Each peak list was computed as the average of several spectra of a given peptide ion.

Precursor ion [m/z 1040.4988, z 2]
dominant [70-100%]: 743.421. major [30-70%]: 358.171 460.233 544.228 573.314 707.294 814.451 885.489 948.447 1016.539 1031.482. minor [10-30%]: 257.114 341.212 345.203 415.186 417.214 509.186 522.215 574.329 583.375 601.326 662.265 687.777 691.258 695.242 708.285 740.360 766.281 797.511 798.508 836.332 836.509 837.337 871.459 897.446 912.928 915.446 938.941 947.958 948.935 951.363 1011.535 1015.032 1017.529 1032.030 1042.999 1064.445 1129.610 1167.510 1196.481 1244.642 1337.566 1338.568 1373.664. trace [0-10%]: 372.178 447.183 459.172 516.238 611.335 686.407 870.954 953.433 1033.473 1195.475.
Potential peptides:
- NAATGEYEDLMAAGIIDPTK, 0.99
Modified residues: none | Formula: C89H142N22O33S | Bond coverage: 16 of 19 | Order not shown by the fragments: N1-A2, P18-K20
Peak labels: 345.203 -> y3, 460.233 -> y4, 573.314 -> y5, 686.407 -> y6, 743.421 -> y7, 814.451 -> y8, 885.489 -> y9, 1016.539 -> y10, 1129.610 -> y11, 1244.642 -> y12, 1373.664 -> y13, 947.958 -> y18²⁺, 257.114 -> b3, 358.171 -> b4, 415.186 -> b5, 544.228 -> b6, 707.294 -> b7, 836.332 -> b8, 951.363 -> b9, 1064.445 -> b10, 1195.475 -> b11, 1337.566 -> b13, 938.941 -> y18-H2O²⁺, 516.238 -> a6, 1031.482 -> precursor-H2O²⁺, 708.285 -> b7 13C, 1017.529 -> y10 13C, 1338.568 -> b13 13C

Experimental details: Sample: Zea mays. Fragmented by CID.